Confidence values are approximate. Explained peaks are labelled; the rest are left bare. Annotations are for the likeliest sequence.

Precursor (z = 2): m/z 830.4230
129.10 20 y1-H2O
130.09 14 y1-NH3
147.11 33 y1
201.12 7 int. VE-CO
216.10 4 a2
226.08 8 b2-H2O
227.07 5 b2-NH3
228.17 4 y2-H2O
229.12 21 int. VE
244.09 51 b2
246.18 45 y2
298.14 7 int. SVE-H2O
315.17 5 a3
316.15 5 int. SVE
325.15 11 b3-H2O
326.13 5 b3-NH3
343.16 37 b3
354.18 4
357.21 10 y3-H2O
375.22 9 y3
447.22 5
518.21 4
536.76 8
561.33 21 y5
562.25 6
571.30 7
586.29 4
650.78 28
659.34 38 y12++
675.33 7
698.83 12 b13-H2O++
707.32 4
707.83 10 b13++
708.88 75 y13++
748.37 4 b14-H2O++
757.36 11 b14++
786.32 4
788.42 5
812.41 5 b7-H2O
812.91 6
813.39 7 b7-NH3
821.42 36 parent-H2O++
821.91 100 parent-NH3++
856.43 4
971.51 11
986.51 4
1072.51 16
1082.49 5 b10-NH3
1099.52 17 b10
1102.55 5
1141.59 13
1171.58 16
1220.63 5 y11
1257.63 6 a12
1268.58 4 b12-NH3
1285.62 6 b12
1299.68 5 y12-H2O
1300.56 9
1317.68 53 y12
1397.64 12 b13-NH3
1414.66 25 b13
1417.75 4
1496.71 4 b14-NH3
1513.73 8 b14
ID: QDVPSFRPGDSVEVK 0.99
Calculated monoisotopic mass: 1658.8264 Da; Mass error: +3.0 ppm; Explained intensity: 82%; Backbone bonds with an ion: 7 of 14; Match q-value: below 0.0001; Protein's organism: Photorhabdus laumondii; Precursor neutral mass: 1658.831 Da; Residues the ladder does not order: Q1-D2, S5-D10, S11-V12

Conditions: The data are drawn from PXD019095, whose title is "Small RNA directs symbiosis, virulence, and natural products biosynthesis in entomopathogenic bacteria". The sample originates from Photorhabdus laumondii. Enzyme used for proteolysis: trypsin. Measurements were performed with Q Exactive as the instrument.